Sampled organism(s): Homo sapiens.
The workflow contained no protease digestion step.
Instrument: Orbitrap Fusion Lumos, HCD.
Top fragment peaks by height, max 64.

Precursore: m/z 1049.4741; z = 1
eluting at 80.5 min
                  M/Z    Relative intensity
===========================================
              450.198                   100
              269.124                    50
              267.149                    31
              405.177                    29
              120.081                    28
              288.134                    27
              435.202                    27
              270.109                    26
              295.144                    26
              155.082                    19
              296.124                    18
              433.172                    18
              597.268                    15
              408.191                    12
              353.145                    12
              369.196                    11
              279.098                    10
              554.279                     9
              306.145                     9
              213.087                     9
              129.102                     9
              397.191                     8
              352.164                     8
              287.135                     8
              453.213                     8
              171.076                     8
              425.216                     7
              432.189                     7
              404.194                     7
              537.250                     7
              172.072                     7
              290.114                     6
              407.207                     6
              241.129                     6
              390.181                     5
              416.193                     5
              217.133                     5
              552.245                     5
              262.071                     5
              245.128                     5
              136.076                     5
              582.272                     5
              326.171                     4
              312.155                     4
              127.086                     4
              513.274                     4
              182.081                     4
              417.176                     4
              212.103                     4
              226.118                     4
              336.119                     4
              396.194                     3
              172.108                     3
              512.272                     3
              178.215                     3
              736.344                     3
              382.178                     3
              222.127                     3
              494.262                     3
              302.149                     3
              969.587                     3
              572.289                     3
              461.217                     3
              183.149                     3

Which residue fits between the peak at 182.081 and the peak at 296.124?
The two peaks differ by 114.043; this matches asparagine (N), residue mass 114.043.

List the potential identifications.
FFGTFPGNY
ID confidence: 0.99
Other possibilities: none close

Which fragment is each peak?
y4: 450.198
internal-PGN: 269.124
a2: 267.149
immonium F: 120.081
internal-FGT-H2O: 288.134
b4-H2O: 435.202
b2: 295.144
internal-PG: 155.082
y2: 296.124
y4-NH3: 433.172
y5: 597.268
y3: 353.145
internal-FGT: 306.145
b3: 352.164
b4: 453.213
a4: 425.216
y4-H2O: 432.189
internal-GN: 172.072
internal-FPGN: 416.193
internal-FP-CO: 217.133
internal-FP: 245.128
immonium Y: 136.076
b5-H2O: 582.272
internal-PG-CO: 127.086
y1: 182.081
b7-H2O: 736.344
internal-FPG: 302.149

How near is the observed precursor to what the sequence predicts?
Theoretical m/z 1049.4727; mass error +1.3 ppm.

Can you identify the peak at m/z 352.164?
The m/z 352.164 peak is b3, meaning the first 3 residues (FFG), charge 1+.